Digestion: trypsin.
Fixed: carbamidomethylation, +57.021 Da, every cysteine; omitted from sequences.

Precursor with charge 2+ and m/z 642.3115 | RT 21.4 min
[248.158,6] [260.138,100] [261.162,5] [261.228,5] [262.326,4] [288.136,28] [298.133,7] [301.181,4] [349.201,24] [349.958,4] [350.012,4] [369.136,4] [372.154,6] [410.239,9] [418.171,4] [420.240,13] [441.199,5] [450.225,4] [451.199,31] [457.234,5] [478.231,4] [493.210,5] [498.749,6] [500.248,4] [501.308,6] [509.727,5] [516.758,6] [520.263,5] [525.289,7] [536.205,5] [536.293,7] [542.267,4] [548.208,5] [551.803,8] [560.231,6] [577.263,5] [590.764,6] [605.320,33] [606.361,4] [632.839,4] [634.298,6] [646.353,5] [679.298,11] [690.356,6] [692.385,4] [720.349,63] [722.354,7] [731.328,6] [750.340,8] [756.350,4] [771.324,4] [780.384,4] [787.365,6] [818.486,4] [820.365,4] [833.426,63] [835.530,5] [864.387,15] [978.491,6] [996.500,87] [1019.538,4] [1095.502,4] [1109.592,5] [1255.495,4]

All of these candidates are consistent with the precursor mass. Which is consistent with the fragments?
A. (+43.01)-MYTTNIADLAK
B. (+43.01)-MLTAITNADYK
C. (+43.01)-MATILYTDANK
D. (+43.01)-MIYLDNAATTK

The answer is D. Matches (b and y ions) = 1 for A, 4 for B, 1 for C and 12 for D.

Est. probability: 85%
Labelled peaks:
248.158: y2
260.138: a2
288.136: b2
349.201: y3
420.240: y4
451.199: b3
498.749: y9++
605.320: y6
679.298: b5
720.349: y7
833.426: y8
864.387: b7
978.491: y9-H2O
996.500: y9
1109.592: y10